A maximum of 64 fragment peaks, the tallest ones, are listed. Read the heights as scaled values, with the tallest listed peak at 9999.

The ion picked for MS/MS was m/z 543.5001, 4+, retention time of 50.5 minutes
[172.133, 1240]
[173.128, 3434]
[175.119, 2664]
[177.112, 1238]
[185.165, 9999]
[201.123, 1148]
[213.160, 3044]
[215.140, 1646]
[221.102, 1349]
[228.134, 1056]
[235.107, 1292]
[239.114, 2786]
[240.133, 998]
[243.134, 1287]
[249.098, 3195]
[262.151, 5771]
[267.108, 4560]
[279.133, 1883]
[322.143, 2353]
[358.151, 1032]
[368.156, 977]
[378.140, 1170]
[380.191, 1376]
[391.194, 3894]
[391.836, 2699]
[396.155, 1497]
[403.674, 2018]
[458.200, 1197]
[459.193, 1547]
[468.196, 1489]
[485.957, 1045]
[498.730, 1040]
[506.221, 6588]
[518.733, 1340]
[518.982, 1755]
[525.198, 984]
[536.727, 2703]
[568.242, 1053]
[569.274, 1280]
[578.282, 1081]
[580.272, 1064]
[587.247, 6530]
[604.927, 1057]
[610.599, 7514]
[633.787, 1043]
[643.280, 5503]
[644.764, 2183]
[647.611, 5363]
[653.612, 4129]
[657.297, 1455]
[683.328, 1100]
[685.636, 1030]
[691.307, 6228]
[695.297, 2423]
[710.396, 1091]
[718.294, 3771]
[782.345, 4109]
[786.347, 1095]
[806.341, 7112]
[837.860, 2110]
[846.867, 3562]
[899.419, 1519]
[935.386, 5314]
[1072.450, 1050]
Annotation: y1 175.119, y2 262.151, y3 391.194, y4 506.221, y5 643.280, y5(2+) 322.143, y6 806.341, y6(2+) 403.674, y7 935.386, y7(2+) 468.196, y8 1072.450, y8(2+) 536.727, y8(3+) 358.151, y9(2+) 587.247, y9(3+) 391.836, y10(2+) 644.764, y11(2+) 718.294, y12(2+) 782.345, y13(2+) 846.867, y14(3+) 610.599, y14(4+) 458.200, y15(3+) 653.612, y16(3+) 691.307, y16(4+) 518.733, b2 213.160, b4(2+) 240.133, b11(2+) 683.328, y7-H2O(2+) 459.193, y13-H2O(2+) 837.860, a2 185.165, int. LE-CO 215.140, int. TH-H2O 221.102, int. TH 239.114, int. LE 243.134, int. EH-H2O 249.098, int. EH 267.108, int. THE 368.156, int. EHE-H2O 378.140, int. LEH 380.191, int. EHE 396.155, y16(4+) 13C 518.982
Ranking:
- VLEHEKFDTHEYHN(deam)ESR (confidence 0.99)
Elemental formula: C94H135N27O33; Precursor error: -0.1 ppm; Share of listed intensity explained: 79%; Residues the ladder does not order: none

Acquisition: The biological source of the sample is Cricetulus griseus. The sample: strain: CHO cells; material: cells; extract: cell surface capture N-glycopeptides (biotin hydrazide, streptavidin, PNGaseF release). Digestion protease: trypsin. The mass spectrometer was Q Exactive HF-X.